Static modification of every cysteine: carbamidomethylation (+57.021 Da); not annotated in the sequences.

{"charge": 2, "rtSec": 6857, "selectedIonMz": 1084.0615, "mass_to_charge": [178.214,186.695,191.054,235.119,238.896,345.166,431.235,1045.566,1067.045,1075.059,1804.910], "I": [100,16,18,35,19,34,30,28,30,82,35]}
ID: HPQTIVLMSDLATTLDAQGR (uncertain, 60%)
Measured neutral mass: 2166.108 Da
Matched peaks: 235.119 (b2); 345.166 (b3-H2O); 431.235 (y4); 1045.566 (y10); 1075.059 (p-H2O 2+)

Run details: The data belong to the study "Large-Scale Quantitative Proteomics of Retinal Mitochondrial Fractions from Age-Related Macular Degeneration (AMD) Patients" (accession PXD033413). In terms of species, the sample is from Homo sapiens. Sample details: material: retinal pigment epithelium, organelle-enriched fraction; clinical group: early AMD (Minnesota Grading System stage 2). Proteolysis was carried out with trypsin. What were the spectra measured on? Orbitrap Fusion Lumos.